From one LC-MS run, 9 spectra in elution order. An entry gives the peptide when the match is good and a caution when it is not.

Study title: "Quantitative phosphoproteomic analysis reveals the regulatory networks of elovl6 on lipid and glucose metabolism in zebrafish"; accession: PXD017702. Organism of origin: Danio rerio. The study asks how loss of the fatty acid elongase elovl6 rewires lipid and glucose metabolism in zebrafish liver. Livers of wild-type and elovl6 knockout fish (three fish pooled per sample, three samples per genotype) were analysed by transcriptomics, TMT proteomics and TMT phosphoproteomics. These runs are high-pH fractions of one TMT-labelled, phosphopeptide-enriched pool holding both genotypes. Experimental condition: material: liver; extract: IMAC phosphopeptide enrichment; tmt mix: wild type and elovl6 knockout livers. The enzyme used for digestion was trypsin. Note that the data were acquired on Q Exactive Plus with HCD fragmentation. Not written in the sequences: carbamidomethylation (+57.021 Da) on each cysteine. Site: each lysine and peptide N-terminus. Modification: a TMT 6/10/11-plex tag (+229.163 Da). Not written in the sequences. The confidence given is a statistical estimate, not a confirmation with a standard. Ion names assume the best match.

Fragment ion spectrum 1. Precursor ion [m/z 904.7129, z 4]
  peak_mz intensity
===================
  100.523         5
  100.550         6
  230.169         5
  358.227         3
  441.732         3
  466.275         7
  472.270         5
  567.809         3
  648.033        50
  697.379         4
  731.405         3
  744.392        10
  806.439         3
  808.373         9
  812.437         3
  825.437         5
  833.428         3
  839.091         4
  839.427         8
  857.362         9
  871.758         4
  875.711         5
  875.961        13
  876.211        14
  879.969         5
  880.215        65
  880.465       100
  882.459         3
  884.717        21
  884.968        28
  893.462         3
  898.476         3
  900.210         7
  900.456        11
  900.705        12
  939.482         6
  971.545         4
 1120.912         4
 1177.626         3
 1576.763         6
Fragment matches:
567.809 → y9++
744.392 → y13++
971.545 → y15++
648.033 → y15+++
358.227 → b1
472.270 → b3
697.379 → b5
825.437 → b6
882.459 → b7
939.482 → b8
1177.626 → y20-H3PO4++
1576.763 → b15-H3PO4
880.215 → parent-H3PO4++++
900.210 → parent-H2O++++
900.456 → parent-NH3++++
230.169 → tag ion
880.465 → parent-H3PO4++++ 13C
900.705 → parent-NH3++++ 13C
Top candidate: QGGPQQGGPQTGGQS[Phospho]PKPAGQPQQRPQQPR
Chance of being right: 0.80
Close rivals: QGGPQQGGPQT[Phospho]GGQSPKPAGQPQQRPQQPR (confidence 0.10)
Organism: Danio rerio

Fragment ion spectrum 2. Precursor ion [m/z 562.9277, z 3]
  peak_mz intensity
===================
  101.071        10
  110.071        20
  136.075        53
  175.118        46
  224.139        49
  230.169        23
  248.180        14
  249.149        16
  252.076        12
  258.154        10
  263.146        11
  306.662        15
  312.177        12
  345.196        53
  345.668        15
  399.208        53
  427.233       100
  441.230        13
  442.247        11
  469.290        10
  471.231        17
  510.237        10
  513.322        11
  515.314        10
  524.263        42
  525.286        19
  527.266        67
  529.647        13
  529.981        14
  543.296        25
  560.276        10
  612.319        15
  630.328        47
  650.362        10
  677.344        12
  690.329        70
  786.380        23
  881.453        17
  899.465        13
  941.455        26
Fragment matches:
175.118 → y1
312.177 → y2
399.208 → y3
527.266 → y4
690.329 → y5
345.668 → y5++
345.196 → b1
442.247 → b2
543.296 → b3
630.328 → b4
510.237 → y4-NH3
525.286 → b3-H2O
612.319 → b4-H2O
786.380 → b6-H3PO4
899.465 → b7-H3PO4
101.071 → Imm-Q
110.071 → Imm-H
136.075 → Imm-Y
230.169 → tag ion
Top candidate: DPTSSS[Phospho]LYQSHR
Chance of being right: 0.70
Close rivals: DPTS[Phospho]SSLYQSHR (confidence 0.15); DPTSS[Phospho]SLYQSHR (confidence 0.15)
Organism: Danio rerio

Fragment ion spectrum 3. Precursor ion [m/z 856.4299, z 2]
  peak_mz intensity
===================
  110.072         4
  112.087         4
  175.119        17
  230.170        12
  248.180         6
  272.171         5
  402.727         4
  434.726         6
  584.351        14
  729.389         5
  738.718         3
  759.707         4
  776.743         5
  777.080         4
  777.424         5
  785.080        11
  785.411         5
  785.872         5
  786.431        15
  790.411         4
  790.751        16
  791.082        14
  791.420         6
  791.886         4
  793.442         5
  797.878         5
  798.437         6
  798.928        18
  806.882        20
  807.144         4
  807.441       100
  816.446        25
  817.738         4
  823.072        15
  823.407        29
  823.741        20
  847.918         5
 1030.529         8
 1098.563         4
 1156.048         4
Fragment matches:
175.119 → y1
584.351 → y5
1030.529 → b8-H3PO4
807.441 → parent-H3PO4++
847.918 → parent-NH3++
112.087 → Imm-R-NH3
230.170 → tag ion
Top candidate: SSVGMRNS[Phospho]PQALR
Chance of being right: 0.50
Close rivals: S[Phospho]SVGMRNSPQALR (confidence 0.05); SS[Phospho]VGMRNSPQALR (confidence 0.05)

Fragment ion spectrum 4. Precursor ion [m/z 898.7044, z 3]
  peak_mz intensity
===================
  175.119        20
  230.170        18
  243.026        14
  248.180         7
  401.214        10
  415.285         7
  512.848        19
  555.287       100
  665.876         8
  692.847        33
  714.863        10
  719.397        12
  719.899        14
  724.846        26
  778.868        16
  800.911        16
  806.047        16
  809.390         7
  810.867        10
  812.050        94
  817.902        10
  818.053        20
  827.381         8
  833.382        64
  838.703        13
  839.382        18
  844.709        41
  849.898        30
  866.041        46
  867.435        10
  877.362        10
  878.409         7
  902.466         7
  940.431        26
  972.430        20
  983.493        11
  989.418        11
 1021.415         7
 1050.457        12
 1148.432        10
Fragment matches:
175.119 → y1
401.214 → y3
555.287 → y5
724.846 → b10++
810.867 → b12++
809.390 → y8-H3PO4
1148.432 → y11-H3PO4
1021.415 → b16-H3PO4++
866.041 → parent-H3PO4+++
877.362 → parent-CH4SO+++
230.170 → tag ion
Top candidate: M[Oxidation]LVEEDRNTDGDS[Phospho]QGS[Phospho]PGPER
Chance of being right: 0.90
Close rivals: none found
Mods: oxidation on M1, phosphorylation on S13 and phosphorylation on S16
Organism: Danio rerio

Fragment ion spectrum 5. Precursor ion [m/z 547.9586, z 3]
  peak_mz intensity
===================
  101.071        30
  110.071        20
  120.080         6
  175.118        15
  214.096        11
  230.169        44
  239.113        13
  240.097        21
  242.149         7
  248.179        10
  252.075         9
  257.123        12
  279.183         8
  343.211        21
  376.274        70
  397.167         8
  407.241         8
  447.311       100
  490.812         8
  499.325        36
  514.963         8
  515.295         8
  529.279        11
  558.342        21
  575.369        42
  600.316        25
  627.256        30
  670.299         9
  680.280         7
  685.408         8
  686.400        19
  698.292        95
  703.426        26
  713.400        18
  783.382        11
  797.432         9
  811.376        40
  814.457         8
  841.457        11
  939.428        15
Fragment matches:
376.274 → y1
447.311 → y2
575.369 → y3
703.426 → y4
397.167 → b1
627.256 → b3
698.292 → b4
811.376 → b5
939.428 → b6
558.342 → y3-NH3
686.400 → y4-NH3
814.457 → y5-NH3
529.279 → b3-H3PO4
600.316 → b4-H3PO4
680.280 → b4-H2O
713.400 → b5-H3PO4
841.457 → b6-H3PO4
670.299 → a4
783.382 → a5
515.295 → parent-H3PO4+++
242.149 → internal LQ
257.123 → internal QQ
101.071 → Imm-Q
230.169 → tag ion
Top candidate: S[Phospho]TEALQQQAK
Chance of being right: 0.95
Close rivals: ST[Phospho]EALQQQAK (confidence 0.05)
Mods: phosphorylation on S1
Organism: Danio rerio

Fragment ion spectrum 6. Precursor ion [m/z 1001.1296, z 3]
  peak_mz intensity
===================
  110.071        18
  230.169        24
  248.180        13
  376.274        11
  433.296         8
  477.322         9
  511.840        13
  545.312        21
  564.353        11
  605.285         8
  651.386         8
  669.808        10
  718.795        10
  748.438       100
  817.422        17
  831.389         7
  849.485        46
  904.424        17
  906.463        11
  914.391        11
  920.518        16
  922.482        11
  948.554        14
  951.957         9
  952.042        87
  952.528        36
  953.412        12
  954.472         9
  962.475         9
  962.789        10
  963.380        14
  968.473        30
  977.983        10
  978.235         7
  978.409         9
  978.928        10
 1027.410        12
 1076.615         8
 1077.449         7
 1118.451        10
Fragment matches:
376.274 → y1
477.322 → y2
564.353 → y3
651.386 → y4
748.438 → y5
849.485 → y6
948.554 → y7
1076.615 → y8
545.312 → b3
817.422 → b6
718.795 → b11++
963.380 → b16++
1027.410 → b17++
605.285 → b10-H3PO4++
669.808 → b11-H3PO4++
914.391 → b16-H3PO4++
968.473 → parent-H3PO4+++
110.071 → Imm-H
230.169 → tag ion
Top candidate: SLDSGQHS[Phospho]GEESETGDQVTPSSTK
Chance of being right: 0.99
Close rivals: none found
Mods: phosphorylation on S8
Organism: Danio rerio

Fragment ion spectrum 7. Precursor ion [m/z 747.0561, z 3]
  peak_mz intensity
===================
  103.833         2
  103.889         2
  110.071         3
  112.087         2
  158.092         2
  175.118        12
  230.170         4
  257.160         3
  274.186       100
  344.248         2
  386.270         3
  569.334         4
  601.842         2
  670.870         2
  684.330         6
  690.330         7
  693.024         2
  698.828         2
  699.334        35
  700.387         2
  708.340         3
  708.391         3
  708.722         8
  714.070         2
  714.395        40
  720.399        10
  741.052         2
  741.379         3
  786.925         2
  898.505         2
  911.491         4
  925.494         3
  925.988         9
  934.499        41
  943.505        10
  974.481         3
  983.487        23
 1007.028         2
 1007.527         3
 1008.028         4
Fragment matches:
175.118 → y1
274.186 → y2
911.491 → y8
786.925 → y14++
386.270 → b1
983.487 → b15++
158.092 → y1-NH3
257.160 → y2-NH3
569.334 → b3-H3PO4
934.499 → b15-H3PO4++
974.481 → b15-H2O++
714.395 → parent-H3PO4+++
741.052 → parent-H2O+++
741.379 → parent-NH3+++
112.087 → Imm-R-NH3
230.170 → tag ion
Top candidate: RNS[Phospho]SFTAVRPQPVTDVR
Chance of being right: 0.80
Close rivals: RNSS[Phospho]FTAVRPQPVTDVR (confidence 0.05)

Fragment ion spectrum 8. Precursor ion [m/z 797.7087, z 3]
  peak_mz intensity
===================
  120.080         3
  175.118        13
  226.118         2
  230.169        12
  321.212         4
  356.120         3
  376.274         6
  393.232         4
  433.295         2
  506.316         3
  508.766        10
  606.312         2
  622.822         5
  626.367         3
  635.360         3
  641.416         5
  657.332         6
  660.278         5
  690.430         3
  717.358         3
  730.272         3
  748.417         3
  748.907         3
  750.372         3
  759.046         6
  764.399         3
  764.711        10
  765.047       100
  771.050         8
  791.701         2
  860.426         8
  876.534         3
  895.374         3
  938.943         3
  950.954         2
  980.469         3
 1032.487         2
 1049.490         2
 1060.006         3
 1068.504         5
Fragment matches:
175.118 → y1
860.426 → y7
508.766 → y8++
622.822 → y10++
393.232 → b1
506.316 → b2
635.360 → b3
764.399 → b4
980.469 → b6
657.332 → y11-H3PO4++
950.954 → y16-H3PO4++
1049.490 → b7-H3PO4
717.358 → b10-H3PO4++
938.943 → b14-H3PO4++
1060.006 → b16-H3PO4++
765.047 → parent-H3PO4+++
791.701 → parent-H2O+++
226.118 → internal PQ
230.169 → tag ion
Top candidate: YIEETDS[Phospho]LDRPQSMLER
Chance of being right: 0.99
Close rivals: none found
Mods: phosphorylation on S7
Organism: Danio rerio

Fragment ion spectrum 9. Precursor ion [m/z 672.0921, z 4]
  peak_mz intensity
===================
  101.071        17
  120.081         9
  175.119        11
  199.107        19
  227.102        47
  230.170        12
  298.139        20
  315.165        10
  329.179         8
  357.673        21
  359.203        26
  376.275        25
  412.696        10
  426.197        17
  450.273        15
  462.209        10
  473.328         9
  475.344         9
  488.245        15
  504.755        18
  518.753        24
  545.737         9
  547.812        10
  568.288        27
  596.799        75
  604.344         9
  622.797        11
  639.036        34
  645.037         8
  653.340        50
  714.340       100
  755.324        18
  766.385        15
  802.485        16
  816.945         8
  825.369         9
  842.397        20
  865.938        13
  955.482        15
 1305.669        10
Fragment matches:
175.119 → y1
359.203 → y3
488.245 → y4
714.340 → y6
357.673 → y6++
842.397 → y7
955.482 → y8
755.324 → b4
462.209 → b6++
518.753 → b7++
568.288 → b8++
596.799 → b9++
1305.669 → b10
653.340 → b10++
766.385 → b12++
865.938 → b14++
825.369 → y7-NH3
412.696 → y7-H2O++
329.179 → b4-H3PO4++
547.812 → b9-H3PO4++
816.945 → b14-H3PO4++
199.107 → internal PE-CO
227.102 → internal PE
298.139 → internal PEA
426.197 → internal PEAQ
101.071 → Imm-Q
230.170 → tag ion
Top candidate: RS[Phospho]SDPALVGLPEAQLQPEEPSR
Chance of being right: 0.60
Close rivals: RSS[Phospho]DPALVGLPEAQLQPEEPSR (confidence 0.40)
Organism: Danio rerio